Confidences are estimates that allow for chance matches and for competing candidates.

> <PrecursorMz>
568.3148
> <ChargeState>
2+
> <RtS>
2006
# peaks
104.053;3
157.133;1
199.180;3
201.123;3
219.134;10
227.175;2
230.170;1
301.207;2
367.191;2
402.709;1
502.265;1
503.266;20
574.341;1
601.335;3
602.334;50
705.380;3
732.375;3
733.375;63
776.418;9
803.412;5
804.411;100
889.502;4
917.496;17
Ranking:
- [TMT6plex]-ASDVMAILS (0.99)
Modifications: a TMT 6/10/11-plex tag on the N-terminus
Mass error: -0.6 ppm
Share of listed intensity explained: 94%
Bonds covered: 6 of 8
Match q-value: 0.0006
Source protein: 20 kDa chaperonin, chloroplastic (CPN20, O65282)
Residues: 245-253
Order not shown by the fragments: S2-D3, L8-S9
Annotated peaks: 104.053 [imm. M] | 199.180 [int IL-CO] | 201.123 [y2-H2O] | 219.134 [y2] | 227.175 [int IL] | 230.170 [tag ion] | 301.207 [b1] | 503.266 [b3] | 574.341 [a4] | 602.334 [b4] | 705.380 [a5] | 733.375 [b5] | 776.418 [a6] | 804.411 [b6] | 889.502 [a7] | 917.496 [b7]

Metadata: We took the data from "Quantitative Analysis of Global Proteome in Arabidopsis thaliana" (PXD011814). Species of origin: Arabidopsis thaliana. Sample details: material: seedling. Enzyme used for proteolysis: trypsin. Spectra were recorded on Q Exactive using HCD fragmentation.